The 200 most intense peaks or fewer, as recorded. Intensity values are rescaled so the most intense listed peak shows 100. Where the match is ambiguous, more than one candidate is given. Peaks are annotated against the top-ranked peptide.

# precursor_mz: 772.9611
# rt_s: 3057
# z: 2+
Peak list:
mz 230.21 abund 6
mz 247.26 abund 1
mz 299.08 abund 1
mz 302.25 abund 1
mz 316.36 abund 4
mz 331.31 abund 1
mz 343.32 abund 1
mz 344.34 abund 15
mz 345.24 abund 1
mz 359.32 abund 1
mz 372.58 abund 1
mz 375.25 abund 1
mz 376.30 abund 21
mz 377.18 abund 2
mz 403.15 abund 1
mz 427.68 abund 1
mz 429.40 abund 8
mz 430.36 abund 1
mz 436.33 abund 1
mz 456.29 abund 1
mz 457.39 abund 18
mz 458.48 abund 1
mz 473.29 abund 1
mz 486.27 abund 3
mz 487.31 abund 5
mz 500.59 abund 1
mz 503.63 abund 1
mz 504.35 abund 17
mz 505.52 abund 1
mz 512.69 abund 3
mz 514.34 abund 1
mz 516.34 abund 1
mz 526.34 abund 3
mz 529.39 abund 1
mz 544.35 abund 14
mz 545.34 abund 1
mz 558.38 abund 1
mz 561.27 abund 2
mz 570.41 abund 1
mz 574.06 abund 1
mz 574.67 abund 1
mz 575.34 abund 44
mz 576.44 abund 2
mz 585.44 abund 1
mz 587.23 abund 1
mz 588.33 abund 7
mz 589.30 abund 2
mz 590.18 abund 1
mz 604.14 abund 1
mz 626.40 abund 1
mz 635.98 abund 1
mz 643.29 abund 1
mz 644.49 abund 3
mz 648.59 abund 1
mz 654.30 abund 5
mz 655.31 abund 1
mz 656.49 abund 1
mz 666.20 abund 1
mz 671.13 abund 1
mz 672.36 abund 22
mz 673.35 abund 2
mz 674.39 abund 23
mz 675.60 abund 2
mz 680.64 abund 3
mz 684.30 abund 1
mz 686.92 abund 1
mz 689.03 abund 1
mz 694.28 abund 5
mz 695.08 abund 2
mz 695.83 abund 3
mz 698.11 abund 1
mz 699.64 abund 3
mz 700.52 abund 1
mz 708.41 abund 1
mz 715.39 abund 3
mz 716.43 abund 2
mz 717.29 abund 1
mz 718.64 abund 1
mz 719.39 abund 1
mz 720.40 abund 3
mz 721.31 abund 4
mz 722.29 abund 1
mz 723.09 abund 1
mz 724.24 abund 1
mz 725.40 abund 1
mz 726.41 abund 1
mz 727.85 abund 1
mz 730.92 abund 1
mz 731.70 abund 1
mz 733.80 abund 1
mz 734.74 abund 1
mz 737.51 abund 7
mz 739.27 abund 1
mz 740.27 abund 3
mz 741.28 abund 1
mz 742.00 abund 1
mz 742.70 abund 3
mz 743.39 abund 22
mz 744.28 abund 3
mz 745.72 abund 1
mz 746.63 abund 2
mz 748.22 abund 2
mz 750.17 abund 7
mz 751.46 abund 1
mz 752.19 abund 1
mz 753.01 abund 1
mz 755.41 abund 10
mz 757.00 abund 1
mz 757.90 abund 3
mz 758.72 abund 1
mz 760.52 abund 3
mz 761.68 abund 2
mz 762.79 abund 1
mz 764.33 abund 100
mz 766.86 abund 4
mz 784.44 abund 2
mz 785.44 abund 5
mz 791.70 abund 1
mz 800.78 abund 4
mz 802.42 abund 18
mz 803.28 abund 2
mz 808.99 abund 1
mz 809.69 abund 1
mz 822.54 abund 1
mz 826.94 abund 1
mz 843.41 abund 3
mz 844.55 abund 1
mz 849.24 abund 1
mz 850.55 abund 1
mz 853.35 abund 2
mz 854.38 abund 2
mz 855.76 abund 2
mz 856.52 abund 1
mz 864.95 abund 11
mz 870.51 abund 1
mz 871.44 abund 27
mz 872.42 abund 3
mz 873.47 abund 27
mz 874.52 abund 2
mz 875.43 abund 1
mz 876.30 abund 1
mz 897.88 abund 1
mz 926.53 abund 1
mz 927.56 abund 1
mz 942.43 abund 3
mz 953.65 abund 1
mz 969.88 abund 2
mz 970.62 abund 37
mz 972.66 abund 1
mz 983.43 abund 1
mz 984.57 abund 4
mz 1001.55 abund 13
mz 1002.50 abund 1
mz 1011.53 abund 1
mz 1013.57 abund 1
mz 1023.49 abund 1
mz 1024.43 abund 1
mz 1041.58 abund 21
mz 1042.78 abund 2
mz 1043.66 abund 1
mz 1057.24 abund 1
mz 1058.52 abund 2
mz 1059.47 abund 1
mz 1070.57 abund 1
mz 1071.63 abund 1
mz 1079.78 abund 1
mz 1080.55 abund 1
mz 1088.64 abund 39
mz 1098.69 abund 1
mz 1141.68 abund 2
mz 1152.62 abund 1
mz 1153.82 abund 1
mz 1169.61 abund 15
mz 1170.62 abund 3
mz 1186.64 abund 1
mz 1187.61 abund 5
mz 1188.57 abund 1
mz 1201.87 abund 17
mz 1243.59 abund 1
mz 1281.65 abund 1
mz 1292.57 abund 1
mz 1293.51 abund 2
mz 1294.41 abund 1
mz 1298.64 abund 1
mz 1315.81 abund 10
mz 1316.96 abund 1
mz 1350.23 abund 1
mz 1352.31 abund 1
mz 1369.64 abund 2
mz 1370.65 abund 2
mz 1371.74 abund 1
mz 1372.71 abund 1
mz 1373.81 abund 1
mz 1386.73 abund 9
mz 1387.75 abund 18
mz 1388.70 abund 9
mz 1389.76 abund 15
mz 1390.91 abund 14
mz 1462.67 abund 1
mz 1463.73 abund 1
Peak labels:
m/z 376.30: y1 +K[TMT6plex]
m/z 504.35: y2 +Q
m/z 575.34: y3 +A
m/z 674.39: y4 +V
m/z 802.42: y5 +Q
m/z 873.47: y6 +A
m/z 1001.55: y7 +Q
m/z 1088.64: y8 +S
m/z 1201.87: y9 +L
m/z 344.34: b1 +[TMT6plex]-N
m/z 457.39: b2 +L
m/z 544.35: b3 +S
m/z 672.36: b4 +Q
m/z 743.39: b5 +A
m/z 871.44: b6 +Q
m/z 970.62: b7 +V
m/z 1041.58: b8 +A
m/z 1169.61: b9 +Q
m/z 486.27: y2-H2O
m/z 487.31: y2-NH3
m/z 785.44: y5-NH3
m/z 984.57: y7-NH3
m/z 526.34: b3-H2O
m/z 654.30: b4-H2O
m/z 429.40: a2
m/z 644.49: a4
m/z 715.39: a5
m/z 764.33: prec-H2O 2+
m/z 377.18: y1 isotope
m/z 458.48: b2 isotope
m/z 505.52: y2 isotope
m/z 545.34: b3 isotope
m/z 576.44: y3 isotope
m/z 673.35: b4 isotope
m/z 744.28: b5 isotope
m/z 803.28: y5 isotope
m/z 872.42: b6 isotope
m/z 874.52: y6 isotope
m/z 1002.50: y7 isotope
m/z 1042.78: b8 isotope
m/z 1170.62: b9 isotope
Matches:
  [TMT6plex]-NLSQAQVAQK[TMT6plex] [0.99]
Chemical formula: C61[13C]8H119N17[15N]2O20 | Error: -0.7 ppm | Intensity explained: 65% | Protein match: Nondiscriminating glutamyl-tRNA synthetase EARS2, mitochondrial (Ears2, Q9CXJ1) | Measured neutral mass: 1543.908 Da

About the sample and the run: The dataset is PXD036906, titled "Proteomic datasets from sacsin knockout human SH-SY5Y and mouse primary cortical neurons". Organism of origin: Mus musculus. The digesting enzyme was trypsin. Note that fragmentation was by CID. Fragment tolerance: 0.5 m/z.